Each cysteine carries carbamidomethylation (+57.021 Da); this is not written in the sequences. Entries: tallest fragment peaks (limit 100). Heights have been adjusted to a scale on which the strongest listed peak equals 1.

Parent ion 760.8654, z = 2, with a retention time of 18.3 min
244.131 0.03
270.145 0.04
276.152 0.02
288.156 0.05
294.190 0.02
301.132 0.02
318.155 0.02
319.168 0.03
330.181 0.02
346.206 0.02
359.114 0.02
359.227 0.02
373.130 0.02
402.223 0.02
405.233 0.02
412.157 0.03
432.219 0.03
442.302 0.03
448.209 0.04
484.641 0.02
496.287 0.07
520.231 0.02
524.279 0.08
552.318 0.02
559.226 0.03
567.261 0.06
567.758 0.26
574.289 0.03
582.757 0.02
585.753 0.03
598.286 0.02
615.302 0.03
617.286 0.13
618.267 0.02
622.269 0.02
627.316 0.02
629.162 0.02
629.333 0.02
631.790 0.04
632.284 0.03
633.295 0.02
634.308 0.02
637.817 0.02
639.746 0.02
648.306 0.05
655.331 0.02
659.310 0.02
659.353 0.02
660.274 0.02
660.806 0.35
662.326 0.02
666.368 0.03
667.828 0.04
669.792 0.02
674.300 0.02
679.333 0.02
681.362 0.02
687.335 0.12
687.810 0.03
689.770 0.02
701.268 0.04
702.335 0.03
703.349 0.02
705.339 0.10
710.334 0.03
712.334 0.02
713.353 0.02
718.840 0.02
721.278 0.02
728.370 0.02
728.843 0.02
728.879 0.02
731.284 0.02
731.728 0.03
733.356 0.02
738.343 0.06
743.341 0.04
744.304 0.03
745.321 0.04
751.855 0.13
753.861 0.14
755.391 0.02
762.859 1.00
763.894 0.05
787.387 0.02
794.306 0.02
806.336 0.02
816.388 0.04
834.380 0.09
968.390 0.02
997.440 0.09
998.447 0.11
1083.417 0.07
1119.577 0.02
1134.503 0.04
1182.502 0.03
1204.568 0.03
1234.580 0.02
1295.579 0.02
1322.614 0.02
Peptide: TVSVHYEGSLEN[Deamidated]GK
Conf.: 85%
Calculated mass: 1519.7155 Da
Precursor mass error: +0.5 ppm
Matched intensity: 37%
Bonds covered: 10 of 13
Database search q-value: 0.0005
Assigned peaks: y4 448.209 | y7 705.339 | y8 834.380 | y9 997.440 | y10 1134.503 | y10²⁺ 567.758 | y11²⁺ 617.286 | y12²⁺ 660.806 | y13²⁺ 710.334 | b3 288.156 | b5 524.279 | b6 687.335 | b7 816.388 | b12²⁺ 659.310 | b13²⁺ 687.810 | b3-H2O 270.145 | a5 496.287 | a6 659.353 | parent-H2O²⁺ 751.855 | y9+i 998.447

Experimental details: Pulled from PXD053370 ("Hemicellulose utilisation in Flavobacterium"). The sample originates from Flavobacterium sp. F52. The sample: strain: DSM2064 (UW101); material: whole cells; medium: minimal A medium with xyloglucan. Digestion was done with trypsin. Data were collected on Orbitrap Fusion.